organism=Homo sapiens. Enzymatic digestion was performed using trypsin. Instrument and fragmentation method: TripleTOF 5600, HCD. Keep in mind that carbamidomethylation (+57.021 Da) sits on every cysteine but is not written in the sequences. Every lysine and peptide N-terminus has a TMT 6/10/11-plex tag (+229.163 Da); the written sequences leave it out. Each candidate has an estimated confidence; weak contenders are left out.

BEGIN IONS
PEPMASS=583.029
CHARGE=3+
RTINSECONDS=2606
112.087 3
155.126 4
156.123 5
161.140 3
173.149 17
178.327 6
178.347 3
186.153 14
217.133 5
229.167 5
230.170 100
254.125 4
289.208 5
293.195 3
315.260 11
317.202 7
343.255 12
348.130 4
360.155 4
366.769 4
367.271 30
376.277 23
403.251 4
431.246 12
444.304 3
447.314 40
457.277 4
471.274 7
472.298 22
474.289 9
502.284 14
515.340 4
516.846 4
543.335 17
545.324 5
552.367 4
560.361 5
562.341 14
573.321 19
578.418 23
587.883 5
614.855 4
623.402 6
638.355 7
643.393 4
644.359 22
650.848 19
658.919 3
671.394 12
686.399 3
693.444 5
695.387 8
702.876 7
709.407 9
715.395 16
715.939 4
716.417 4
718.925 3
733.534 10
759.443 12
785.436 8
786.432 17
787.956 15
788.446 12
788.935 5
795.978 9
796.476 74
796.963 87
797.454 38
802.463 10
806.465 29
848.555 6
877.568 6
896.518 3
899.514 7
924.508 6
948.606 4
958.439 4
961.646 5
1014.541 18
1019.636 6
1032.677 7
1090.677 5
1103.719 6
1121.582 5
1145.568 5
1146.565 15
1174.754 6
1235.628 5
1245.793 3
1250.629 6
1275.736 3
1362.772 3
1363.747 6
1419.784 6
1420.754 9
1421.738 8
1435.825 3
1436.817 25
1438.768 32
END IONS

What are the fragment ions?
376.277 = y_1 +K, 733.534 = y_2 +K, 367.271 = y_2++, 848.555 = y_3 +D, 961.646 = y_4 +L, 1032.677 = y_5 +A, 516.846 = y_5++, 1103.719 = y_6 +A, 552.367 = y_6++, 1174.754 = y_7 +A, 587.883 = y_7++, 1245.793 = y_8 +A, 623.402 = y_8++, 658.919 = y_9++ +A, 715.939 = y_10++ +N, 317.202 = b_1 +S, 431.246 = b_2 +N, 502.284 = b_3 +A, 573.321 = b_4 +A, 644.359 = b_5 +A, 715.395 = b_6 +A, 786.432 = b_7 +A, 899.514 = b_8 +L, 1014.541 = b_9 +D, 686.399 = b_10++ +K, 289.208 = a_1, 403.251 = a_2, 474.289 = a_3, 545.324 = a_4, 230.170 = intact tag

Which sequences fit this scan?
- SNAAAAALDKK [99%]
Likely interfering peptide: IEAQNRPFDAK (3+), giving 447.314 = y_2, 472.298 = b_2, 543.335 = b_3, 562.341 = y_3, 671.394 = b_4, 709.407 = y_4, 785.436 = b_5, 806.465 = y_5